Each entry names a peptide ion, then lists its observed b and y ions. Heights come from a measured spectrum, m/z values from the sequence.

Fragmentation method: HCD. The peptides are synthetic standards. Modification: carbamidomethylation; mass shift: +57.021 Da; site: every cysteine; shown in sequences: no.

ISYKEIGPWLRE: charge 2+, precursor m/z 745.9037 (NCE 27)
148.060/1 [y1+] 201.123/6 [b2+]
304.162/7 [y2+] 364.187/3 [b3+]
379.203/5 [y6++] 417.246/5 [y3+]
492.282/11 [b4+] 564.314/33 [y9++]
594.327/1 [b10++] 603.325/12 [y4+]
621.324/35 [b5+] 645.846/49 [y10++]
672.377/12 [b11++] 689.362/50 [y11++]
700.378/33 [y5+] 734.408/36 [b6+]
757.399/100 [y6+] 791.430/13 [b7+]
870.483/62 [y7+] 999.526/80 [y8+]
1074.562/2 [b9+] 1127.621/19 [y9+]
1187.646/1 [b10+] 1290.684/8 [y10+]
1377.716/3 [y11+]

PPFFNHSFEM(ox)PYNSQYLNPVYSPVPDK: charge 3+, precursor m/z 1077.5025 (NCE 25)
147.113/4 [y1+] 359.193/63 [y3+]
555.314/19 [y5+] 625.769/39 [b10++]
642.346/29 [y6+] 740.352/7 [b6+]
755.827/19 [b12++] 805.409/21 [y7+]
812.848/33 [b13++] 827.383/5 [b7+]
856.364/22 [b14++] 920.393/33 [b15++]
990.989/24 [y17++] 1001.530/100 [y9+]
1001.925/55 [b16++] 1058.467/36 [b17++]
1103.495/18 [b9+] 1228.657/30 [y11+]
1250.530/39 [b10+] 1391.721/32 [y12+]
1436.657/8 [b24++] 1606.811/9 [y14+]
1624.689/5 [b13+]

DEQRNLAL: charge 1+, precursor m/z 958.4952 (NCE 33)
245.077/5 [b2+] 373.135/9 [b3+]
529.237/26 [b4+] 643.279/9 [b5+]
714.426/54 [y6+] 827.401/14 [b7+]
843.468/100 [y7+]